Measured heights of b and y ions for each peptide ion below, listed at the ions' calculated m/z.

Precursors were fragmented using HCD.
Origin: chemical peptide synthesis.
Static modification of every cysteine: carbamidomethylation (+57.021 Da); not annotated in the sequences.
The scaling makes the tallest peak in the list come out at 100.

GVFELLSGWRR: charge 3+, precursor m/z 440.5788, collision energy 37
[
157.10(36) (b2)
175.12(95) (y1)
387.72(44) (y6^2+)
444.26(90) (y7^2+)
508.79(73) (y8^2+)
574.32(17) (y4)
582.32(100) (y9^2+)
661.35(30) (y5)
]

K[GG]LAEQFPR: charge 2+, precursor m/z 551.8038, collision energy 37
[
175.12(7) (y1)
272.17(14) (y2)
356.23(4) (b2)
419.24(8) (y3)
427.27(4) (b3)
547.30(17) (y4)
556.31(1) (b4)
676.34(17) (y5)
747.38(100) (y6)
860.46(40) (y7)
]

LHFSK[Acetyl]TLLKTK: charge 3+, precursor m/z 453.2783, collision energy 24
[
147.11(4) (y1)
248.16(7) (y2)
251.15(39) (b2)
301.72(4) (y5^2+)
328.18(3) (b5^2+)
352.24(3) (y6^2+)
376.26(8) (y3)
378.71(8) (b6^2+)
398.22(5) (b3)
437.29(5) (y7^2+)
480.81(13) (y8^2+)
485.25(2) (b4)
489.34(24) (y4)
554.34(100) (y9^2+)
602.42(14) (y5)
606.36(5) (b10^2+)
622.87(19) (y10^2+)
655.36(7) (b5)
703.47(13) (y6)
756.40(11) (b6)
869.49(3) (b7)
873.58(2) (y7)
960.61(2) (y8)
982.57(1) (b8)
]

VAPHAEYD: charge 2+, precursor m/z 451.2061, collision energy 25
[
134.04(42) (y1)
171.11(59) (b2)
297.11(27) (y2)
303.16(4) (b6^2+)
366.15(18) (y6^2+)
384.69(4) (b7^2+)
401.67(2) (y7^2+)
405.22(4) (b4)
476.26(4) (b5)
497.19(2) (y4)
605.30(32) (b6)
634.25(6) (y5)
731.30(100) (y6)
768.37(23) (b7)
802.34(17) (y7)
]